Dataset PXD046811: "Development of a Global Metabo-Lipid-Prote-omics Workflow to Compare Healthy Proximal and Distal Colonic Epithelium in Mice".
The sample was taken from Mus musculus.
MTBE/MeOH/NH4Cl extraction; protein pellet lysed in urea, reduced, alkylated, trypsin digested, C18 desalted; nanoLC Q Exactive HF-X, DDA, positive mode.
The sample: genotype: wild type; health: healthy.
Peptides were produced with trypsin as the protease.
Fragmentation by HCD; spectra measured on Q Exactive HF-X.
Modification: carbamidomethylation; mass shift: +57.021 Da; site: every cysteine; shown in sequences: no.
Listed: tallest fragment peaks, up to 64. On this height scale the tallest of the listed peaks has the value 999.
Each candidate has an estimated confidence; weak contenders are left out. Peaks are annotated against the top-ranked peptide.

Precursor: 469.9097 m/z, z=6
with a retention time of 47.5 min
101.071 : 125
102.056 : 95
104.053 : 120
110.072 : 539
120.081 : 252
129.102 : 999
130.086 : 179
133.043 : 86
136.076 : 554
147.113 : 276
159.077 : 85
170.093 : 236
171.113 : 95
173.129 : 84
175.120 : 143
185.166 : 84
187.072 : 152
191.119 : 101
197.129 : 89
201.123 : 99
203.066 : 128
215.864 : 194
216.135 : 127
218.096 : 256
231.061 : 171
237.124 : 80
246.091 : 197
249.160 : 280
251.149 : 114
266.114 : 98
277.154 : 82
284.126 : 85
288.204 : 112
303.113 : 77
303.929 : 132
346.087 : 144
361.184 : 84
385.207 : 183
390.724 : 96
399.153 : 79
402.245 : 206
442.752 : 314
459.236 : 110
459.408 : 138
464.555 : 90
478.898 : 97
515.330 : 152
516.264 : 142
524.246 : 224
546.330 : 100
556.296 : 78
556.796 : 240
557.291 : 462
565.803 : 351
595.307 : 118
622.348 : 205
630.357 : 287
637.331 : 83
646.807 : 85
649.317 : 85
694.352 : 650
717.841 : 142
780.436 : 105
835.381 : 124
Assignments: 147.113 (y1 +K); 546.330 (y5); 780.436 (y7 +PH); 390.724 (y7^2); 649.317 (y11^2); 717.841 (y12^2 +H); 478.898 (y12^3); 595.307 (y15^3 +VIH); 216.135 (b2 +SK); 442.752 (b8^2); 516.264 (b9^2 +M[Oxidation]); 565.803 (b10^2 +V); 622.348 (b11^2 +I); 129.102 (y1-18); 130.086 (y1-17); 556.796 (b10-18^2); 557.291 (b10-17^2); 101.071 (Q immonium); 102.056 (E immonium); 104.053 (M immonium); 110.072 (H immonium); 133.043 (C(cam) immonium)
Peptide candidates:
1) SKTSNRPLM[Oxidation]VIHHLDECPHSQALK (90%)
Calculated monoisotopic mass: 2813.4065 Da; Bond coverage: 10 of 23; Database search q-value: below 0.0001; Precursor neutral mass: 2813.415 Da
Likely also present: NMGLYGER, charge 2, m/z 470.22; its peaks: 175.120 (y1); 246.091 (b2); 303.113 (b3); 361.184 (y3); 524.246 (y4); 637.331 (y5); 694.352 (y6)